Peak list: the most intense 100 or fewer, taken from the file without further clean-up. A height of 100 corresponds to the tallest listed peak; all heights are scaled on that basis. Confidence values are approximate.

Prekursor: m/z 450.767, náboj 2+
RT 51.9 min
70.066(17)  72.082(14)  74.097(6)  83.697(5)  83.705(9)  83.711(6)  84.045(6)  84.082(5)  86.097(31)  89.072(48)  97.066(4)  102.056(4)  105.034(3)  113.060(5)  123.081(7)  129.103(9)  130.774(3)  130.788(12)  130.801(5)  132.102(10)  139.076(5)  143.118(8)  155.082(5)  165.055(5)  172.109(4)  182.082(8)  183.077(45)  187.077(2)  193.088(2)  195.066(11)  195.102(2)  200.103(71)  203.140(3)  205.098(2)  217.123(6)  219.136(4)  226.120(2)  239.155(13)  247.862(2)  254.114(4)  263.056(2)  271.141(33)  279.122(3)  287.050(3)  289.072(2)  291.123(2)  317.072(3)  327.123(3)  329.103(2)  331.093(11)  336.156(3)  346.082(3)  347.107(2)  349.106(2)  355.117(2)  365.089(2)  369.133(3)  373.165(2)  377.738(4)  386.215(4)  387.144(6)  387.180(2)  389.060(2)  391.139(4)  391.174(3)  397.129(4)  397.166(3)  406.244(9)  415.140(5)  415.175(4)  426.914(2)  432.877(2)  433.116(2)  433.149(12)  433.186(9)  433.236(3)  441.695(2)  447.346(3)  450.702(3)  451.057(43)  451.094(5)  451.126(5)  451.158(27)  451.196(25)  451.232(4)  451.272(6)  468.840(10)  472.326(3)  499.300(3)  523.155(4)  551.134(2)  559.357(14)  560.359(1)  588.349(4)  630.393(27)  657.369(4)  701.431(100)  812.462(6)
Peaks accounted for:
ion	m/z
imm. Q-NH3	84.045
imm. L/I	86.097
y1	132.102
a2	172.109
b2-NH3	183.077
b2	200.103
y2	203.140
b3-NH3	254.114
b3	271.141
internal AASR	386.215
y8-H2O(2+)	406.244
y4	472.326
y5	559.357
y5 isotope	560.359
y6	630.393
y7	701.431
y8-NH3	812.462
Peptide call: AQAASRLAL
How sure: almost certain
Mods: none
Calculated mass: 899.5189 Da
Matched intensity: 42%
Bonds covered: 6 of 8
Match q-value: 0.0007
Source protein: Chromobox protein homolog 2 (CBX2, Q14781)
Location: 268-276
Protein's organism: Homo sapiens
Residues the ladder does not order: A1-Q2, R6-L7

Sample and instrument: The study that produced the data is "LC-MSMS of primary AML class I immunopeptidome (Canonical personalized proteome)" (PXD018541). The sample was prepared from Homo sapiens. Experimental condition: material: leukemic blasts; clinical group: acute myeloid leukemia; extract: MHC class I peptides. These peptides were analyzed without prior protease digestion. MS used: Q Exactive HF.